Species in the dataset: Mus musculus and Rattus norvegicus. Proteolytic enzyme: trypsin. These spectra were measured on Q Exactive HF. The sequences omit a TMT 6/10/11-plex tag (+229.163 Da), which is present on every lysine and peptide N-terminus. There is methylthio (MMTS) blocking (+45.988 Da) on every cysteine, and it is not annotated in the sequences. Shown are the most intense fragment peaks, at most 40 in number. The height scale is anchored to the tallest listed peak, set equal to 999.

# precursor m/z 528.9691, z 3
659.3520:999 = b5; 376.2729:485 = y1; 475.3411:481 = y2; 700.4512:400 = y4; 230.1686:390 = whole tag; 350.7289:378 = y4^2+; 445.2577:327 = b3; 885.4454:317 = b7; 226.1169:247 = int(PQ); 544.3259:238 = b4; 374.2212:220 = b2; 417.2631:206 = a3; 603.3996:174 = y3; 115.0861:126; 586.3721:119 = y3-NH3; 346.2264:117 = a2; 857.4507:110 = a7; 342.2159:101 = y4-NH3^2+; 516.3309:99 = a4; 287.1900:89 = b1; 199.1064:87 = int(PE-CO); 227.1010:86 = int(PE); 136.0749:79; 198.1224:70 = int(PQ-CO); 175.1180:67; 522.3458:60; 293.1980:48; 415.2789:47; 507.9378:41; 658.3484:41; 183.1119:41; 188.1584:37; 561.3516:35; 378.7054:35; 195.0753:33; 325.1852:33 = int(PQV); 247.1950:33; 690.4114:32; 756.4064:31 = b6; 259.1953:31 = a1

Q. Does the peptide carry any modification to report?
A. No modification to report.

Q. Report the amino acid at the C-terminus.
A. Residue: lysine (K).

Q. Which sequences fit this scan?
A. GSAVDPEPQVK
Estimated confidence: 99%

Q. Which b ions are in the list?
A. b1, b2, b3, b4, b5, b6 and b7.